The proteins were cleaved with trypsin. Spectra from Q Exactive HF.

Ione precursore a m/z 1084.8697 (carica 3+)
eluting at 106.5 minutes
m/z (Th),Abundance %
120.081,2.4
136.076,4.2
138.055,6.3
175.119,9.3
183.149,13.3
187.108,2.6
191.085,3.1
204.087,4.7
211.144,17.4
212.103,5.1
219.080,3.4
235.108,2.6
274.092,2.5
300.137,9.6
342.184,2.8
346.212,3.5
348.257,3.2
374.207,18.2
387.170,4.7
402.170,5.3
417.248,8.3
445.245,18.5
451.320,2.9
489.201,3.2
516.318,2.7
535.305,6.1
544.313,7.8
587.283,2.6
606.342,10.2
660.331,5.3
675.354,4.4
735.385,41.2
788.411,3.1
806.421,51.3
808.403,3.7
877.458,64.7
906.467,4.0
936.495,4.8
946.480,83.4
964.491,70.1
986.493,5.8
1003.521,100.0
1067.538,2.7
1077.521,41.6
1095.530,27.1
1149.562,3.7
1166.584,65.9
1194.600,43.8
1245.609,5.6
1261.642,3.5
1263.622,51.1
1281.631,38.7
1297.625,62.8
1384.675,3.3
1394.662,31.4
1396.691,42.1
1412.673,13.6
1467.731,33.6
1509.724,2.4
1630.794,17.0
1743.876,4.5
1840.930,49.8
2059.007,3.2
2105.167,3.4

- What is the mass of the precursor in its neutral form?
  3251.587 Da; that is (m/z − 1.00728) times 3.

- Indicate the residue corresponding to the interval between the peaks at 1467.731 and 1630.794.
  The gap amounts to 163.063; the matching residue is tyrosine (Y) at residue mass 163.063.

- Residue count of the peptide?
  Length: 26 residues.

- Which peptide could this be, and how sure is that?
  (tmtpro)-TEAEAASMVSMPLYAVMYPVFNELER - 99%

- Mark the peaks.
  imm F (120.081) | imm Y (136.076) | y1 (175.119) | int PL-CO (183.149) | int VS (187.108) | int SM-CO (191.085) | int PL (211.144) | int SM (219.080) | int YA (235.108) | int MPL (342.184) | int PLY (374.207) | y3 (417.248) | int PLYA (445.245) | b2 (535.305) | int PLYAV (544.313) | int PVFNE (587.283) | b3 (606.342) | y5 (660.331) | int PLYAVM (675.354) | b4 (735.385) | b5-H2O (788.411) | b5 (806.421) | b6 (877.458) | y7 (906.467) | a7 (936.495) | b7-H2O (946.480) | b7 (964.491) | y16++ (986.493) | y8 (1003.521) | a8 (1067.538) | b8-H2O (1077.521) | b8 (1095.530) | y9-NH3 (1149.562) | y9 (1166.584) | b9 (1194.600) | b10-H2O (1263.622) | b10 (1281.631) | y10 (1297.625) | a11 (1384.675) | b11-H2O (1394.662) | y11 (1396.691) | b11 (1412.673) | y12 (1467.731) | b12 (1509.724) | y13 (1630.794) | y14 (1743.876) | y15 (1840.930) | y17 (2059.007)

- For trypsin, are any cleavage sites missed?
  Zero missed sites.